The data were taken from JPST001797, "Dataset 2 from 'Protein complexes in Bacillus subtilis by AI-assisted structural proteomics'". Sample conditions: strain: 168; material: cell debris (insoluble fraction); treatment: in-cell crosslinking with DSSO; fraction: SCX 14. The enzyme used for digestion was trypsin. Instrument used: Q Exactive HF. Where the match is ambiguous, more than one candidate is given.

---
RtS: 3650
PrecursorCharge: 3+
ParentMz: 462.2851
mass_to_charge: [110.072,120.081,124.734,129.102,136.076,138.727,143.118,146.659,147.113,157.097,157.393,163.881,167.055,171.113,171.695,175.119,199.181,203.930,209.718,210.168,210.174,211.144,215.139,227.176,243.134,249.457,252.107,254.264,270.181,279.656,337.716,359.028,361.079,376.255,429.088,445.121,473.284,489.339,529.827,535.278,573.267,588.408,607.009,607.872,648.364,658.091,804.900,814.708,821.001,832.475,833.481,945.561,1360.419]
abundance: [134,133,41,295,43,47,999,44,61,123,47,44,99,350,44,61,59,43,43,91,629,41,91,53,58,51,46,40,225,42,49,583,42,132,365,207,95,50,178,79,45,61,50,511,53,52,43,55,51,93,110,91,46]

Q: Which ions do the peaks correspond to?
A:
  147.11 y(1) +K
  376.26 y(3) +TK
  489.34 y(4) +L
  588.41 y(5) +V
  832.48 y(7) +ED
  945.56 y(8) +I
  473.28 y(8)(2+)
  529.83 y(9)(2+) +L
  607.87 y(11)(2+) +GV
  171.11 b(2) +AV
  129.10 y(1)-H2O
  143.12 a(2)
  270.18 int(GVL)

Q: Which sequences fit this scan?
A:
1) AVGVLIEDVLTKK (99%)